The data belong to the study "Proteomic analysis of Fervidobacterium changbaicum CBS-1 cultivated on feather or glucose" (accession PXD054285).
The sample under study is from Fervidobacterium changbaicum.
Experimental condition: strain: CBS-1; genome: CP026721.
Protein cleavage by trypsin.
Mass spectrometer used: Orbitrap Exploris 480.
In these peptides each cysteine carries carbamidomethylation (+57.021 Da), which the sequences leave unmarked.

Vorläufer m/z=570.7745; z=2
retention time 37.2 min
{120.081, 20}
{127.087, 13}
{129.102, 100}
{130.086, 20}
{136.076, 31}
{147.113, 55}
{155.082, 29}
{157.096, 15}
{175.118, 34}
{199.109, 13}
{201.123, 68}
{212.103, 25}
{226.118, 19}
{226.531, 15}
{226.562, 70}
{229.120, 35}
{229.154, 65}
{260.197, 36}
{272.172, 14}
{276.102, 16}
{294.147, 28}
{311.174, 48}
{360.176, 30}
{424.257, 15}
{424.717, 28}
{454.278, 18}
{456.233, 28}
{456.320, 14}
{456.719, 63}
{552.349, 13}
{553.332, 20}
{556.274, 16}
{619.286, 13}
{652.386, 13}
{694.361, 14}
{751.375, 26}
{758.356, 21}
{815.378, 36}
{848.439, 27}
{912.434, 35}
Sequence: VEPGAMVYM(+15.99)K (confident)
Modified residues: oxidation on M9; Chemical formula: C50H81N11O15S2; Calculated mass: 1139.5355 Da; Precursor mass error: -0.9 ppm; Share of listed intensity explained: 51%; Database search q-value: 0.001; Protein match: TIGR00266 family protein (CBS1_04725, A0ABX5QRW5); Position in protein: 26-35
Labelled peaks: {"129.102": "y1-H2O", "130.086": "y1-NH3", "136.076": "imm Y", "147.113": "y1", "201.123": "a2", "226.118": "int. PGA", "229.120": "b2", "294.147": "y2", "424.717": "y8-CH4SO^2+", "456.719": "y8^2+", "556.274": "y4", "619.286": "int. PGAMVY", "694.361": "y6-CH4SO", "751.375": "y7-CH4SO", "758.356": "y6", "815.378": "y7", "912.434": "y8"}